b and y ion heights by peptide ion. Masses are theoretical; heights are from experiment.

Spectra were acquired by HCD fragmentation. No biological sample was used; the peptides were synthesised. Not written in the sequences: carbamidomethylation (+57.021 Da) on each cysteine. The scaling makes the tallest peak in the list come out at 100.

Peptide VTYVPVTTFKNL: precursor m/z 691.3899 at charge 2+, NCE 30
BEGIN PEAKS
[132.102,1] (y1)
[201.123,20] (b2)
[246.145,4] (y2)
[362.205,1] (y6^2)
[364.187,46] (b3)
[374.240,15] (y3)
[460.266,21] (y8^2)
[463.255,12] (b4)
[509.800,3] (y9^2)
[521.308,8] (y4)
[560.308,2] (b5)
[622.356,7] (y5)
[659.376,1] (b6)
[723.404,16] (y6)
[760.424,1] (b7)
[822.472,4] (y7)
[919.525,100] (y8)
[1018.593,9] (y9)
[1136.635,1] (b10)
[1181.656,8] (y10)
[1282.704,2] (y11)
END PEAKS

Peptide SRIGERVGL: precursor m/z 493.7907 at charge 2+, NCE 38
BEGIN PEAKS
[132.102,24] (y1)
[189.123,25] (y2)
[244.140,22] (b2)
[350.198,37] (b6^2)
[357.224,3] (b3)
[414.246,8] (b4)
[428.243,3] (b8^2)
[444.293,14] (y4)
[450.275,3] (y8^2)
[543.289,21] (b5)
[573.336,5] (y5)
[630.357,100] (y6)
[743.441,82] (y7)
END PEAKS

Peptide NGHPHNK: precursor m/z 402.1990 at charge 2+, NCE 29
BEGIN PEAKS
[147.113,13] (y1)
[172.072,6] (b2)
[261.156,37] (y2)
[309.131,41] (b3)
[316.667,20] (y5^2)
[345.178,13] (y6^2)
[398.215,20] (y3)
[495.267,100] (y4)
[543.242,11] (b5)
[689.348,6] (y6)
END PEAKS

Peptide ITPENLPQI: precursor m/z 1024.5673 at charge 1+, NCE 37
BEGIN PEAKS
[215.139,8] (b2)
[260.160,20] (y2)
[357.213,100] (y3)
[470.297,7] (y4)
[555.277,17] (b5)
END PEAKS

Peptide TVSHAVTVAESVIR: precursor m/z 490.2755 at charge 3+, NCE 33
BEGIN PEAKS
[175.119,44] (y1)
[194.139,1] (y3^2)
[201.123,15] (b2)
[237.655,2] (y4^2)
[248.629,1] (b5^2)
[288.203,26] (y2)
[348.687,6] (b7^2)
[387.271,20] (y3)
[398.222,2] (b8^2)
[425.214,9] (b4)
[474.303,100] (y4)
[496.251,34] (b5)
[498.261,1] (b10^2)
[591.312,4] (b12^2)
[595.320,28] (b6)
[603.346,82] (y5)
[634.852,3] (y12^2)
[674.383,93] (y6)
[684.386,2] (y13^2)
[696.367,37] (b7)
[773.452,13] (y7)
[795.436,11] (b8)
[866.473,9] (b9)
[874.499,8] (y8)
[973.568,3] (y9)
[995.516,1] (b10)
[1044.605,4] (y10)
END PEAKS

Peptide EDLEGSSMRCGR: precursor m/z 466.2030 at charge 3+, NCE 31
BEGIN PEAKS
[175.119,8] (y1)
[232.140,1] (y2)
[245.077,7] (b2)
[358.161,1] (b3)
[383.676,5] (y6^2)
[392.171,3] (y3)
[427.192,8] (y7^2)
[455.703,100] (y8^2)
[520.224,74] (y9^2)
[576.766,27] (y10^2)
[634.280,10] (y11^2)
END PEAKS